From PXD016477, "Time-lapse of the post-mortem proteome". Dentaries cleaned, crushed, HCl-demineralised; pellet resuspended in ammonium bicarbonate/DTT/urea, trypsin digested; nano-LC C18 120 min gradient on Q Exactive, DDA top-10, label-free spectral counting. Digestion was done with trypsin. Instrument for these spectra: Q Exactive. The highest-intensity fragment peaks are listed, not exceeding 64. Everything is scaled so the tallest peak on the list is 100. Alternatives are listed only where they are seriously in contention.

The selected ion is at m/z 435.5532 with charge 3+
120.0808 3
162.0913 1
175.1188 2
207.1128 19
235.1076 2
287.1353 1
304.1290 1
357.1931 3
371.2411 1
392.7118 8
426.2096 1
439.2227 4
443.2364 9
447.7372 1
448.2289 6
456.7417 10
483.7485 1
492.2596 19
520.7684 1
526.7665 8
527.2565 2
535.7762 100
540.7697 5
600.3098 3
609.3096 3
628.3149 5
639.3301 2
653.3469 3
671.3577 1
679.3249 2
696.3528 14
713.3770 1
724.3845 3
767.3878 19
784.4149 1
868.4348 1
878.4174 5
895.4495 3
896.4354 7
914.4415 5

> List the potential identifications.
SFSAQAGGRPGNR - 0.99

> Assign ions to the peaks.
imm(F) 120.08
y_1 175.12
a_2 207.11
b_2 235.11
internal SAQ 287.14
b_3-H2O 304.13
y_7++ 357.19
y_8++ 392.71
y_4-NH3 426.21
y_4 443.24
y_9-NH3++ 448.23
y_9++ 456.74
y_10-NH3++ 483.75
y_10++ 492.26
y_11-H2O++ 526.77
y_11++ 535.78
y_12-H2O++ 600.31
y_12++ 609.31
y_6-NH3 639.33
y_7-NH3 696.35
y_7 713.38
y_8-NH3 767.39
y_8 784.41
y_9-NH3 895.45

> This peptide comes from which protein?
Collagen, type XXII, alpha 1 (Col22a1, E9Q7P1), residues 137 to 149.